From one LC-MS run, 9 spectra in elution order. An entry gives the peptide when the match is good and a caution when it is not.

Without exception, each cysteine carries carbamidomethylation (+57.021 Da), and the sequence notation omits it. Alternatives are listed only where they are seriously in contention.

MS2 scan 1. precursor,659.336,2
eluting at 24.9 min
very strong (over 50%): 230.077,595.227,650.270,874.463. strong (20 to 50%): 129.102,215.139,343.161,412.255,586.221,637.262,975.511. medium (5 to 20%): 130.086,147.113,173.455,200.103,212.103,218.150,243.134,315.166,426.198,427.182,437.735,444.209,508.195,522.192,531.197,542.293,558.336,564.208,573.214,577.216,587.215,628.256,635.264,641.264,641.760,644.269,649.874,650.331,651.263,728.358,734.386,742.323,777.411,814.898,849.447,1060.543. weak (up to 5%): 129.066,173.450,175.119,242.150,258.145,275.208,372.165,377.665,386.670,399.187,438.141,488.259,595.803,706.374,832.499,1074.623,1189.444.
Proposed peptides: {"DNLTPAENSTKK": "99%"}
Fragment matches:
m/z 147.113: y1
m/z 275.208: y2
m/z 706.374: y6
m/z 777.411: y7
m/z 874.463: y8
m/z 437.735: y8(2+)
m/z 975.511: y9
m/z 488.259: y9(2+)
m/z 230.077: b2
m/z 343.161: b3
m/z 444.209: b4
m/z 129.102: y1-H2O
m/z 130.086: y1-NH3
m/z 426.198: b4-H2O
m/z 427.182: b4-NH3
m/z 315.166: a3
m/z 650.331: parent-H2O(2+)
m/z 399.187: int TPAE

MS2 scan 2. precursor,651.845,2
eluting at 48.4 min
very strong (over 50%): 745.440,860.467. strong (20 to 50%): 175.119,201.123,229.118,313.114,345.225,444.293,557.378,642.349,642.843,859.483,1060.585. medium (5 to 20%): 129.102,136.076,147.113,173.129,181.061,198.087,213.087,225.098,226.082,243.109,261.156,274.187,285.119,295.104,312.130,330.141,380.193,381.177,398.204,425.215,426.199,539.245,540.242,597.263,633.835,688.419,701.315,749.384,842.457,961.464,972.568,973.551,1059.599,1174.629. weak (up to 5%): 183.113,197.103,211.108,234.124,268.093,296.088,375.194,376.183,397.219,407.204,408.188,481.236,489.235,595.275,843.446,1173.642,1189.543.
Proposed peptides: {"QNSLN[Deamidated]GMIVAVR": "99%"}
Fragment matches:
m/z 175.119: y1
m/z 274.187: y2
m/z 345.225: y3
m/z 444.293: y4
m/z 557.378: y5
m/z 688.419: y6
m/z 745.440: y7
m/z 860.467: y8
m/z 973.551: y9
m/z 1060.585: y10
m/z 1174.629: y11
m/z 243.109: b2
m/z 330.141: b3
m/z 843.446: y8-NH3
m/z 225.098: b2-H2O
m/z 226.082: b2-NH3
m/z 312.130: b3-H2O
m/z 313.114: b3-NH3
m/z 425.215: b4-H2O
m/z 426.199: b4-NH3
m/z 540.242: b5-H2O
m/z 597.263: b6-H2O
m/z 642.843: parent-H2O(2+)
m/z 173.129: int SL-CO
m/z 183.113: int SL-H2O
m/z 201.123: int SL
m/z 229.118: int LN[Deamidated]

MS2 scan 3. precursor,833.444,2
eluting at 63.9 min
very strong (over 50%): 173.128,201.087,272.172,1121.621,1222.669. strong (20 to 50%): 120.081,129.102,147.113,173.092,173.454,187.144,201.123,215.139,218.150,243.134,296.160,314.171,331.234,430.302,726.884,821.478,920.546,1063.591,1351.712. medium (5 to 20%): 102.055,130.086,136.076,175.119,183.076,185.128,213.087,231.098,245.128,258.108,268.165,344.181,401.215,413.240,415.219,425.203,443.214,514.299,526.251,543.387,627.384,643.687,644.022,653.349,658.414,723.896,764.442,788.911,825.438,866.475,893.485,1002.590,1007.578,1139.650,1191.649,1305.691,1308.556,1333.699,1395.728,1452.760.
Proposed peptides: {"EALETGGSVYDIVLAK selected as M+1": "99%"}
Fragment matches:
m/z 147.113: y1
m/z 218.150: y2
m/z 331.234: y3
m/z 430.302: y4
m/z 543.387: y5
m/z 658.414: y6
m/z 821.478: y7
m/z 920.546: y8
m/z 1007.578: y9
m/z 1121.621: y11
m/z 1222.669: y12
m/z 1351.712: y13
m/z 201.087: b2
m/z 314.171: b3
m/z 443.214: b4
m/z 129.102: y1-H2O
m/z 130.086: y1-NH3
m/z 201.123: y2-NH3
m/z 1333.699: y13-H2O
m/z 723.896: y14-H2O(2+)
m/z 183.076: b2-H2O
m/z 296.160: b3-H2O
m/z 425.203: b4-H2O
m/z 526.251: b5-H2O
m/z 102.055: a1
m/z 173.092: a2
m/z 415.219: a4
m/z 185.128: int AL
m/z 213.087: int ET-H2O
m/z 215.139: int LE-CO
m/z 231.098: int ET
m/z 243.134: int LE
m/z 344.181: int LET
m/z 136.076: imm(Y)

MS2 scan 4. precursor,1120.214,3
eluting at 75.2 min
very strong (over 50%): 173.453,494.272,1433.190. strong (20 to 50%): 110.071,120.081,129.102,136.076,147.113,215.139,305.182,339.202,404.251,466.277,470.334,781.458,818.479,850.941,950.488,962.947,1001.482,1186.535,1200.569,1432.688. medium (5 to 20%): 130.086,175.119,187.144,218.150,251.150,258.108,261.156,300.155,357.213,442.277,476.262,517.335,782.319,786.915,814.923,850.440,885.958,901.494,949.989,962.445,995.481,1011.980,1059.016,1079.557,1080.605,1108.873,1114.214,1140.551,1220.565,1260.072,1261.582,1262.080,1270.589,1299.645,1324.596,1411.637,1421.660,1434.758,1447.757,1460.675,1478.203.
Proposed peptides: {"DKLHPLQVSWMVHGAAQCGYCTPGFIVSAK selected as M+1": "75%", "DKLHPLQVSWMVHGAAQ[Deamidated]CGYCTPGFIVSAK": "15%"}
Fragment matches, assuming the first:
m/z 147.113: y1
m/z 218.150: y2
m/z 305.182: y3
m/z 404.251: y4
m/z 517.335: y5
m/z 818.479: y8
m/z 1079.557: y10
m/z 1299.645: y12
m/z 962.445: y18(2+)
m/z 1011.980: y19(2+)
m/z 1432.688: y26(2+)
m/z 357.213: b3
m/z 494.272: b4
m/z 1434.758: b12
m/z 814.923: b14(2+)
m/z 850.440: b15(2+)
m/z 885.958: b16(2+)
m/z 949.989: b17(2+)
m/z 1270.589: b22(2+)
m/z 129.102: y1-H2O
m/z 130.086: y1-NH3
m/z 339.202: b3-H2O
m/z 476.262: b4-H2O
m/z 1261.582: b22-H2O(2+)
m/z 1262.080: b22-NH3(2+)
m/z 466.277: a4
m/z 1114.214: parent-NH3(3+)
m/z 251.150: int LH
m/z 110.071: imm(H)
m/z 120.081: imm(F)
m/z 136.076: imm(Y)
m/z 850.941: b15(2+)+i
m/z 950.488: b17(2+)+i
m/z 962.947: y18(2+)+i
m/z 1433.190: y26(2+)+i

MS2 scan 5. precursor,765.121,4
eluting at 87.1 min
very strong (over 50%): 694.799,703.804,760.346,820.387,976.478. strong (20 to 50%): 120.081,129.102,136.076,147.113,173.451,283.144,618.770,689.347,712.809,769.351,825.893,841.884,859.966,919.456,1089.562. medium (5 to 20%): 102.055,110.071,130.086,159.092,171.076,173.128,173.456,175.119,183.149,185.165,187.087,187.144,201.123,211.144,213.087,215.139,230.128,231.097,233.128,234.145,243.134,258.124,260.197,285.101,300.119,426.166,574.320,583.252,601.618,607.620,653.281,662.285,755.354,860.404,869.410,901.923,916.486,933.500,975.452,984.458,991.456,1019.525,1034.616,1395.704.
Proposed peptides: {"M[Oxidation]HSLDEAHDIASTILSTEIGVMDNEALK selected as M+1": "75%", "MH[Oxidation]SLDEAHDIASTILSTEIGVMDNEALK selected as M+1": "20%"}
Fragment matches, assuming the first:
m/z 147.113: y1
m/z 260.197: y2
m/z 574.320: y5
m/z 689.347: y6
m/z 820.387: y7
m/z 919.456: y8
m/z 976.478: y9
m/z 1089.562: y10
m/z 285.101: b2
m/z 583.252: b10(2+)
m/z 618.770: b11(2+)
m/z 662.285: b12(2+)
m/z 712.809: b13(2+)
m/z 769.351: b14(2+)
m/z 825.893: b15(2+)
m/z 869.410: b16(2+)
m/z 984.458: b18(2+)
m/z 129.102: y1-H2O
m/z 130.086: y1-NH3
m/z 653.281: b12-H2O(2+)
m/z 703.804: b13-H2O(2+)
m/z 760.346: b14-H2O(2+)
m/z 860.404: b16-H2O(2+)
m/z 975.452: b18-H2O(2+)
m/z 173.128: int SL-CO
m/z 187.144: int TI-CO
m/z 201.123: int SL
m/z 213.087: int TE-H2O
m/z 215.139: int TI
m/z 231.097: int TE
m/z 243.134: int EI
m/z 102.055: imm(E)
m/z 110.071: imm(H)

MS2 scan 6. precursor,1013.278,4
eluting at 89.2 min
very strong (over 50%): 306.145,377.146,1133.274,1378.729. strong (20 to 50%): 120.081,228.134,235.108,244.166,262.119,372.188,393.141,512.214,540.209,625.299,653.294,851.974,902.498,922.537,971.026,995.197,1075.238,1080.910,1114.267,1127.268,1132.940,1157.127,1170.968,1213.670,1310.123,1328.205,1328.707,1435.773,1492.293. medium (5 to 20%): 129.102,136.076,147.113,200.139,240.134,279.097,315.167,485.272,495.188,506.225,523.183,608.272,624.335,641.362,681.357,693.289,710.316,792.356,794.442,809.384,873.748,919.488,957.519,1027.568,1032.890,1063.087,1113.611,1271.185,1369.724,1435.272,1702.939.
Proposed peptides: {"FNDYLGVGSLNITNDLSTALHTPLGAAEEIKINYGSLK selected as M+1": "98%"}
Fragment matches:
m/z 147.113: y1
m/z 681.357: y6
m/z 794.442: y7
m/z 922.537: y8
m/z 1435.773: y13
m/z 1702.939: y16
m/z 851.974: y16(2+)
m/z 902.498: y17(2+)
m/z 971.026: y18(2+)
m/z 1027.568: y19(2+)
m/z 1063.087: y20(2+)
m/z 1113.611: y21(2+)
m/z 1157.127: y22(2+)
m/z 1213.670: y23(2+)
m/z 1271.185: y24(2+)
m/z 1328.205: y25(2+)
m/z 1378.729: y26(2+)
m/z 919.488: y26(3+)
m/z 1435.272: y27(2+)
m/z 1492.293: y28(2+)
m/z 995.197: y28(3+)
m/z 1032.890: y29(3+)
m/z 1080.910: y31(3+)
m/z 1132.940: y33(3+)
m/z 262.119: b2
m/z 377.146: b3
m/z 540.209: b4
m/z 653.294: b5
m/z 710.316: b6
m/z 809.384: b7
m/z 129.102: y1-H2O
m/z 1369.724: y26-H2O(2+)
m/z 523.183: b4-NH3
m/z 693.289: b6-NH3
m/z 792.356: b7-NH3
m/z 512.214: a4
m/z 625.299: a5
m/z 200.139: int LN-CO
m/z 228.134: int LN
m/z 279.097: int DY
m/z 315.167: int SLN
m/z 372.188: int GSLN
m/z 393.141: int NDY
m/z 506.225: int NDYL
m/z 120.081: imm(F)
m/z 136.076: imm(Y)
m/z 1133.274: y33(3+)+i
m/z 1328.707: y25(2+)+i

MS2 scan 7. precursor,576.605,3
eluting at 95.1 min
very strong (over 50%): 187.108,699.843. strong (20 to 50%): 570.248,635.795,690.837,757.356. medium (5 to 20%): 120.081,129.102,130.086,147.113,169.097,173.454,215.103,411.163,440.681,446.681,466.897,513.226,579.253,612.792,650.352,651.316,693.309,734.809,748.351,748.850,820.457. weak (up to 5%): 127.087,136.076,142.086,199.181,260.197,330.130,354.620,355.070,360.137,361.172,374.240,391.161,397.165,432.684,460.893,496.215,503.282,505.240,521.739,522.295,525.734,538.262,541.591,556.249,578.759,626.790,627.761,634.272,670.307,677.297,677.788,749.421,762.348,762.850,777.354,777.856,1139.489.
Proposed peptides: not identified

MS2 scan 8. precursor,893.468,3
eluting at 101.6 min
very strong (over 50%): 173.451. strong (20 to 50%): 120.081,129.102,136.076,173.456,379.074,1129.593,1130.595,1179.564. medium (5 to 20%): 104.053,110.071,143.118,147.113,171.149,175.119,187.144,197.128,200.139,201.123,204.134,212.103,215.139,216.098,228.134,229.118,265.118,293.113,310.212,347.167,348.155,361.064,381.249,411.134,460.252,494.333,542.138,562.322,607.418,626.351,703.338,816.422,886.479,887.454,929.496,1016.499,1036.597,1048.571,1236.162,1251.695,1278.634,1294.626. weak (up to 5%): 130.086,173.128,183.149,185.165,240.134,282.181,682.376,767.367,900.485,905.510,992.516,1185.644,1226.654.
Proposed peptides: {"VPIALIGDGSLSAGM[Oxidation]VYEALNELGDR selected as M+2": "90%"}
Fragment matches:
m/z 175.119: y1
m/z 347.167: y3
m/z 460.252: y4
m/z 703.338: y6
m/z 816.422: y7
m/z 887.454: y8
m/z 1016.499: y9
m/z 1179.564: y10
m/z 1278.634: y11
m/z 197.128: b2
m/z 310.212: b3
m/z 381.249: b4
m/z 494.333: b5
m/z 607.418: b6
m/z 1036.597: b11
m/z 1251.695: b14
m/z 905.510: b10-H2O
m/z 216.098: int SAG
m/z 282.181: int PIA
m/z 104.053: imm(M)
m/z 136.076: imm(Y)

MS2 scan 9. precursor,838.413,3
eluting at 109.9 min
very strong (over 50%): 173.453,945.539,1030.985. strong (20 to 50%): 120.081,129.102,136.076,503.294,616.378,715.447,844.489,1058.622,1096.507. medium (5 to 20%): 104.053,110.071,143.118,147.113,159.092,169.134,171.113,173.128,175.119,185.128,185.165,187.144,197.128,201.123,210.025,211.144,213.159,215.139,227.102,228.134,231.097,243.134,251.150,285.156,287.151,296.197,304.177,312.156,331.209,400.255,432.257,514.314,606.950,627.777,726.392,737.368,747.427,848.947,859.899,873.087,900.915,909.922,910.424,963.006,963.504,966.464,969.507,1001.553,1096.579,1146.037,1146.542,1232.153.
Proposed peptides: {"FPEMDEDTIEM[Oxidation]VLTEVIATGVR selected as M+2": "60%", "FPEM[Oxidation]DEDTIEMVLTEVIATGVR selected as M+2": "30%"}
Fragment matches, assuming the first:
m/z 175.119: y1
m/z 331.209: y3
m/z 432.257: y4
m/z 503.294: y5
m/z 616.378: y6
m/z 715.447: y7
m/z 844.489: y8
m/z 945.539: y9
m/z 1058.622: y10
m/z 104.053: imm(M)
m/z 120.081: imm(F)

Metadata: Species listed for the study: Sulfurospirillum multivorans and Sulfurospirillum cavolei NBRC 109482. Experimental condition: material: cells; extract: crude extract, short SDS gel cleanup. The proteins underwent trypsin digestion. Note that the data were acquired on Orbitrap Fusion with HCD fragmentation.